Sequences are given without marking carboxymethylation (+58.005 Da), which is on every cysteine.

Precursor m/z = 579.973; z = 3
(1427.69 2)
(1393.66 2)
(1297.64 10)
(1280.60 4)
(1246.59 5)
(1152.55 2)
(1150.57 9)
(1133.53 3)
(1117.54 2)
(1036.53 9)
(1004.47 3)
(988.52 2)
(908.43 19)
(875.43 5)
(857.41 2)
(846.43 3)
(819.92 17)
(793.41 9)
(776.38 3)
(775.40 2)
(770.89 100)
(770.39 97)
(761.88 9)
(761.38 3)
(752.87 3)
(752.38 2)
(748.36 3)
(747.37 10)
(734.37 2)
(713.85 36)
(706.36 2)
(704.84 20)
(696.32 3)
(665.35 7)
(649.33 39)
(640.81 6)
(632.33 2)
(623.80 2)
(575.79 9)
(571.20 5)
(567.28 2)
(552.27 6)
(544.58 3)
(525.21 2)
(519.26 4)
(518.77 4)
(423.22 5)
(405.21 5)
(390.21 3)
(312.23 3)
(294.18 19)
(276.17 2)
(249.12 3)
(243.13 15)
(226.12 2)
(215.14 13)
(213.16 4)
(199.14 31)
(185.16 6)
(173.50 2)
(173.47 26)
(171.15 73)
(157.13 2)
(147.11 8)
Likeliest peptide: VVIEFNKDQLEEFK
Confidence in the match: 0.99
Mods: none; Backbone bonds with an ion: 13 of 13; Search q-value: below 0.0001; Residues the ladder does not order: none
Peak assignments: 147.11 y1+, 294.18 y2+, 423.22 y3+, 552.27 y4+, 665.35 y5+, 793.41 y6+, 908.43 y7+, 1036.53 y8+, 518.77 y8++, 1150.57 y9+, 575.79 y9++, 1297.64 y10+, 649.33 y10++, 713.85 y11++, 770.39 y12++, 819.92 y13++, 199.14 b2+, 312.23 b3+, 276.17 y2-H2O+, 405.21 y3-H2O+, 775.40 y6-H2O+, 776.38 y6-NH3+, 640.81 y10-NH3++, 704.84 y11-H2O++, 761.38 y12-H2O++, 761.88 y12-NH3++, 171.15 a2+, 185.16 internal VI-CO, 213.16 internal VI, 215.14 internal IE-CO, 243.13 internal IE, 770.89 y12++ isotope

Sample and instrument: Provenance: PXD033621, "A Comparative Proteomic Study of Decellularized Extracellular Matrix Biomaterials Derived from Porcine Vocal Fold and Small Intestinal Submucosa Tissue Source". The sample material stems from Sus scrofa. The sample: material: vocal fold; treatment: native (not decellularized). Digestion: trypsin. Instrument used: Orbitrap Fusion.